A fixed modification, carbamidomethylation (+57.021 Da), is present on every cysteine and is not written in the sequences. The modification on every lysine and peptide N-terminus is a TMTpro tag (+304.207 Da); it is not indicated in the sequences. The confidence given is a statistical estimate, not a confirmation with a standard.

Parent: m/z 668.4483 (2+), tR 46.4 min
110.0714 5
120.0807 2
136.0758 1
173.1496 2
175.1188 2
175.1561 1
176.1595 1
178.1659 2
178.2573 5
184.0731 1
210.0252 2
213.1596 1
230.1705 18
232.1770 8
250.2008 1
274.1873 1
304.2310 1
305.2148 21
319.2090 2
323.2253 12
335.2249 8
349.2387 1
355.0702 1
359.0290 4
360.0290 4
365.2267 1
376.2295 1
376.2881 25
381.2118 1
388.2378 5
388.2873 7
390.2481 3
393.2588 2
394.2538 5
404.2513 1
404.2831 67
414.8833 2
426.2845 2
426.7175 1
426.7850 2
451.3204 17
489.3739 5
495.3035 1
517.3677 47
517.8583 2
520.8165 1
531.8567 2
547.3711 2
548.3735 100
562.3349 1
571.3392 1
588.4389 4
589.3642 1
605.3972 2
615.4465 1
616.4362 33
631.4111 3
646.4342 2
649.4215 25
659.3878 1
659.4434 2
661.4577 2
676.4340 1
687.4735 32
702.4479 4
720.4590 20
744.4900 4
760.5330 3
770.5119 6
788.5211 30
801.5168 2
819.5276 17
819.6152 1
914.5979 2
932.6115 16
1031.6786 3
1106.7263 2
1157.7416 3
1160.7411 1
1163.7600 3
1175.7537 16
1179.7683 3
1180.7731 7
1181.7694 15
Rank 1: VIVATPK
Confidence in the match: near certain
Modifications: only the fixed ones | Monoisotopic mass: 1334.8783 Da | Error: +2.8 ppm | Intensity explained: 70% | Backbone bonds with an ion: 6 of 6 | Protein match: Titin (Ttn, A2ASS6) | Species: Mus musculus | Measured neutral mass: 1334.882 Da
Ions assigned: 213.1596 -> internal IV | 305.2148 -> tag ion | 376.2881 -> a1 | 404.2831 -> b1 | 451.3204 -> y1 | 489.3739 -> a2 | 517.3677 -> b2 | 548.3735 -> y2 | 588.4389 -> a3 | 616.4362 -> b3 | 631.4111 -> y3-H2O | 649.4215 -> y3 | 659.4434 -> precursor-H2O 2+ | 687.4735 -> b4 | 702.4479 -> y4-H2O | 720.4590 -> y4 | 770.5119 -> b5-H2O | 788.5211 -> b5 | 801.5168 -> y5-H2O | 819.5276 -> y5 | 914.5979 -> y6-H2O | 932.6115 -> y6

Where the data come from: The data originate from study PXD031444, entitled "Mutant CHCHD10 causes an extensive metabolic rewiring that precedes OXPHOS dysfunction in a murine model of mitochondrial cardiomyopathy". Taxon: Mus musculus. Experimental condition: material: heart. Proteolysis was carried out with trypsin. MS instrument: Orbitrap Fusion Lumos | fragmentation: HCD.